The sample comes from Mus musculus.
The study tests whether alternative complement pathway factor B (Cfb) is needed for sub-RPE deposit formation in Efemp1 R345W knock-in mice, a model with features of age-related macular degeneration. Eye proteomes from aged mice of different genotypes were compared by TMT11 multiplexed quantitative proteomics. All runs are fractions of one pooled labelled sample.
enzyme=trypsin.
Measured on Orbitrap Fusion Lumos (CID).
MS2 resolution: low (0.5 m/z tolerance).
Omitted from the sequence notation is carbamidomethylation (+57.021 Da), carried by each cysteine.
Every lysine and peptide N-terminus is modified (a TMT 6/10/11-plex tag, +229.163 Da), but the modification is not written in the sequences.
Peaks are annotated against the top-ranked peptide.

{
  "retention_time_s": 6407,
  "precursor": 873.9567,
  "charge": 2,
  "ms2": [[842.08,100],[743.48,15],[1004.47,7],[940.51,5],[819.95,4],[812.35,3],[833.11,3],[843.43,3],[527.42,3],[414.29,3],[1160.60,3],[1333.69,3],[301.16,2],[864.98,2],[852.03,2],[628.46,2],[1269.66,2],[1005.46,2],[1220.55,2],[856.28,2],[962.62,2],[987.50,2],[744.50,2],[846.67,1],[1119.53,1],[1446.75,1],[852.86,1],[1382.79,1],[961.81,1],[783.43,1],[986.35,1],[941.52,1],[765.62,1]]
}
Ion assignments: 1004.47 y8, 1333.69 y11, 301.16 b1, 414.29 b2, 527.42 b3, 628.46 b4, 743.48 b5, 940.51 a7, 864.98 p-H2O^2, 744.50 b5+i, 1005.46 y8+i
Assignment: AILTDQPM[Oxidation]VCTPR (90%)
Theoretical neutral mass: 1745.9007 Da; Precursor error: -1.1 ppm; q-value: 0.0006; Protein: Retinol dehydrogenase 10 (Rdh10, Q8VCH7); Position in protein: 279-291; Taxon: Mus musculus; Residues whose order the peaks leave open: Q6-R13